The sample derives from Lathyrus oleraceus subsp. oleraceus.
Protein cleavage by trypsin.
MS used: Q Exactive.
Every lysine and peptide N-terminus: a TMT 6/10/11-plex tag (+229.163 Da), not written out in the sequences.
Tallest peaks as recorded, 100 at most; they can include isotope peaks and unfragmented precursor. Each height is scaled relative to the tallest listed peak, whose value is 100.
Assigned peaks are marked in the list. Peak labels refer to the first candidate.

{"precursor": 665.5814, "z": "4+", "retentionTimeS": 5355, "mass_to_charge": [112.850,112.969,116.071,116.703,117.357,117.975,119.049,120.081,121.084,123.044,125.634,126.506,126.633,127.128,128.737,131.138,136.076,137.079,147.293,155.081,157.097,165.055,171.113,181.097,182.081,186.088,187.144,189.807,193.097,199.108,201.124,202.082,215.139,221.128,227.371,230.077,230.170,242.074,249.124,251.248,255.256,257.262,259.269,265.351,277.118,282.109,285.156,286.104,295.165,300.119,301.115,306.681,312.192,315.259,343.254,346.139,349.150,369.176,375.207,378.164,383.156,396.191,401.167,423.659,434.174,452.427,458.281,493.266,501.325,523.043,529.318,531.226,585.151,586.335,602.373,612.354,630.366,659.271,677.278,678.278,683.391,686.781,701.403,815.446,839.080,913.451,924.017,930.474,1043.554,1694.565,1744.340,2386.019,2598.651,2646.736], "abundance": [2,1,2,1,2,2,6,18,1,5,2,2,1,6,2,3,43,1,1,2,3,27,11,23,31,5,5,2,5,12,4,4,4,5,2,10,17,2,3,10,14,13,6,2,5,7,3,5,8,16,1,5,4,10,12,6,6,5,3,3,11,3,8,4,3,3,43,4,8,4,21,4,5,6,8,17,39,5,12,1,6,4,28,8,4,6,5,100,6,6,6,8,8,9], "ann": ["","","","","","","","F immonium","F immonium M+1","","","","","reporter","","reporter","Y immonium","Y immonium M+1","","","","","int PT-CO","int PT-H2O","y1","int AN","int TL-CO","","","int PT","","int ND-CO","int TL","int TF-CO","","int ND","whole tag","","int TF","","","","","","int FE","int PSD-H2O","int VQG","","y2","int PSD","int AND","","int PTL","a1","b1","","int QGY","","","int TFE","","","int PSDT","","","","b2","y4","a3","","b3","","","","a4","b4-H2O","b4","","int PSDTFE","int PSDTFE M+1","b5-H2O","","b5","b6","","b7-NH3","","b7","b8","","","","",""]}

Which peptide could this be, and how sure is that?
LDATANDIPSDTFEVQGYPTLY (99%)

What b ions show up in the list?
b1, b2, b3, b4, b5, b6, b7 and b8.

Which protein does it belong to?
Protein disulfide-isomerase (KIW84_052612, A0A9D4WP68, Pisum sativum), residues 433 to 454; it is shared, with other genes numbering 2.

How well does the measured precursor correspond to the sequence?
Using the theoretical m/z of 665.5799, one obtains an error of +2.3 ppm.